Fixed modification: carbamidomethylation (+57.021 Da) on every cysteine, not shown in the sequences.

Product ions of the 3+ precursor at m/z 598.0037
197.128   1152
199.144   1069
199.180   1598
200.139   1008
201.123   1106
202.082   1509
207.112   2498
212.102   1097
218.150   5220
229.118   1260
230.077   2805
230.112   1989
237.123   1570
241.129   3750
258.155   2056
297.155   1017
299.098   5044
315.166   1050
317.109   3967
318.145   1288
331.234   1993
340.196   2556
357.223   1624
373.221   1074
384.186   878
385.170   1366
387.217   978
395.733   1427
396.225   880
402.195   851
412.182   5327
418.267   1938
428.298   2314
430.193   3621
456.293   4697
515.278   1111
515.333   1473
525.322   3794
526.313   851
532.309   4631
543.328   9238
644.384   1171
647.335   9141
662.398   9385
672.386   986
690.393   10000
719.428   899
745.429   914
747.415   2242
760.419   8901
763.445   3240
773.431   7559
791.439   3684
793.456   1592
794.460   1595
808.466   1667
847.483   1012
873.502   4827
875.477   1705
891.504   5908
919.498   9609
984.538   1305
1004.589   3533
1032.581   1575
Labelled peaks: 218.150 y2+, 331.234 y3+, 418.267 y4+, 532.309 y5+, 647.335 y6+, 760.419 y7+, 873.502 y8+, 258.155 b2+, 357.223 b3+, 456.293 b4+, 543.328 b5+, 690.393 b6+, 791.439 b7+, 396.225 b7++, 919.498 b8+, 1032.581 b9+, 200.139 y2-H2O+, 201.123 y2-NH3+, 515.278 y5-NH3+, 315.166 y6-H2O++, 984.538 y9-NH3+, 241.129 b2-NH3+, 340.196 b3-NH3+, 672.386 b6-H2O+, 773.431 b7-H2O+, 387.217 b7-H2O++, 428.298 a4+, 515.333 a5+, 662.398 a6+, 763.445 a7+, 891.504 a8+, 1004.589 a9+, 199.144 int VV, 202.082 int NS, 212.102 int TQ-H2O, 229.118 int ID, 230.077 int DN, 230.112 int TQ, 299.098 int DNS-H2O, 317.109 int DNS, 430.193 int IDNS
Leading candidate: TRVVSFTQLIDNSIAK - confident
Molecular formula: C79H134N22O25
Explained intensity: 80%
Bond coverage: 13 of 15
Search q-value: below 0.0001
Observed mass: 1790.989 Da
Order taken from the database: T1-R2, A15-K16

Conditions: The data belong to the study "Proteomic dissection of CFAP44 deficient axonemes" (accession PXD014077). The material is from Leishmania mexicana MHOM/GT/2001/U1103. Recorded for this sample: strain: MHOM/GT/2001/U1103 Cas9 T7; material: flagellar skeletons (axonemes) of promastigotes; genotype: parental (Cas9 T7); extract: detergent- and salt-insoluble flagellar skeleton fraction. enzyme=trypsin. Fragmentation: HCD; instrument: Q Exactive.